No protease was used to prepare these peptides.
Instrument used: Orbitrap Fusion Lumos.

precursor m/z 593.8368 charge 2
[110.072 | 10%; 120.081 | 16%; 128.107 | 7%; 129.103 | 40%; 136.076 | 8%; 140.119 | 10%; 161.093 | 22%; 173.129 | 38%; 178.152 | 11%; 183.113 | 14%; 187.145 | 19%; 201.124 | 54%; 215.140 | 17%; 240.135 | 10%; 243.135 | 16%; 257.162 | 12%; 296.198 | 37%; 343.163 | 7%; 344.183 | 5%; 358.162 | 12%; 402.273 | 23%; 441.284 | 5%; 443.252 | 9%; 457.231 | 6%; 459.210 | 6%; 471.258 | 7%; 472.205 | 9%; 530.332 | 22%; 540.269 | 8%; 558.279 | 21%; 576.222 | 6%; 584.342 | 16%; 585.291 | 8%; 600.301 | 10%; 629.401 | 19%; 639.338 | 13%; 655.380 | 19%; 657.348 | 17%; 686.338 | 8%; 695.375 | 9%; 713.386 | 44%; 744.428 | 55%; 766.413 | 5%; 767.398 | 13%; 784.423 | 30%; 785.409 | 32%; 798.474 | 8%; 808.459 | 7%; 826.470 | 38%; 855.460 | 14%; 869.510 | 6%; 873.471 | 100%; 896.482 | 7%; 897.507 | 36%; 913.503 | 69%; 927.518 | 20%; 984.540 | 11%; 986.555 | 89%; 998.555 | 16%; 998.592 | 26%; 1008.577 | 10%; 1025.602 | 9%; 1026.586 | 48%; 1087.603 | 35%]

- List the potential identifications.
  VTIEDVQKLAA
Confidence: almost certain, 99%

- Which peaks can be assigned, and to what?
  161.093	y2
402.273	y4
530.332	y5
629.401	y6
744.428	y7
873.471	y8
986.555	y9
1087.603	y10
201.124	b2
443.252	b4
558.279	b5
657.348	b6
785.409	b7
913.503	b8
1026.586	b9
855.460	y8-H2O
183.113	b2-H2O
296.198	b3-H2O
540.269	b5-H2O
639.338	b6-H2O
767.398	b7-H2O
896.482	b8-NH3
1008.577	b9-H2O
173.129	a2
998.592	a9
187.145	internal TI-CO
215.140	internal TI
243.135	internal IE
257.162	internal QK
343.163	internal DVQ
344.183	internal TIE
358.162	internal IED
441.284	internal QKLA
457.231	internal IEDV
459.210	internal TIED
471.258	internal DVQK
472.205	internal EDVQ

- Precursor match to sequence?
  The mass error is -1.2 ppm, as the calculated m/z is 593.8375.

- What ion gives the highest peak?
  m/z 873.471 = y8; the last 8 residues (EDVQKLAA), charge 1+.

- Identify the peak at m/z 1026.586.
  The annotation at m/z 1026.586 is b9, which stands for the first 9 residues (VTIEDVQKL), charge 1+.

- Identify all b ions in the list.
  b2, b4, b5, b6, b7, b8 and b9.